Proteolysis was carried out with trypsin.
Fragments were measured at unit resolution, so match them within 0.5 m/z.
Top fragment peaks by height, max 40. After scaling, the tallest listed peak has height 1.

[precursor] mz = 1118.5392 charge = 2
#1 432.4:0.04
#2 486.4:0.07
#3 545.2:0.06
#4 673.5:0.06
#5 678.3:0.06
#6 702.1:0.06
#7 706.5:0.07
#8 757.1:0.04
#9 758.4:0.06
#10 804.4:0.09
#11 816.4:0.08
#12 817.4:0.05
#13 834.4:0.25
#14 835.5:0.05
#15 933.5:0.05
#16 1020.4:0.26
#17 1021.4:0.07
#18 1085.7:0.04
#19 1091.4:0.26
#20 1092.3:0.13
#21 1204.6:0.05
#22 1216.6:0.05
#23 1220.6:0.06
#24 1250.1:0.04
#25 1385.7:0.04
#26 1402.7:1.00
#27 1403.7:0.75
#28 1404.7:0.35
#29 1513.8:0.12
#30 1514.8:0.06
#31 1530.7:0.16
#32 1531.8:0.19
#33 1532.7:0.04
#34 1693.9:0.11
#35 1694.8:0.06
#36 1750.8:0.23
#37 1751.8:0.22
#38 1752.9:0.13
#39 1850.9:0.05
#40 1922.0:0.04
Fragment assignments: y3 432.4 | y4 545.2 | y6 673.5 | y7 804.4 | y8 933.5 | y9 1020.4 | y10 1091.4 | y11 1204.6 | y13 1402.7 | y13(2+) 702.1 | y14 1530.7 | y15 1693.9 | y16 1750.8 | b5 486.4 | b7 706.5 | b8 834.4 | b12 1216.6 | y13-NH3 1385.7 | y14-NH3 1513.8 | y14-H2O(2+) 757.1 | b8-H2O 816.4 | a7 678.3 | b8 13C 835.5 | y9 13C 1021.4 | y10 13C 1092.3 | y13 13C 1403.7 | y14-NH3 13C 1514.8 | y14 13C 1531.8 | y15 13C 1694.8 | y16 13C 1751.8
Proposed sequence: MPSAVGYQPTLASEMGALQER, probability 99%
Modified residues: none
Chemical formula: C95H154N26O32S2
Theoretical neutral mass: 2235.0664 Da
Precursor mass error: -1.1 ppm
Bond coverage: 12 of 20
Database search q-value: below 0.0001
Order not fixed by the main ion series: M1-V5, P9-T10, G16-A17, Q19-R21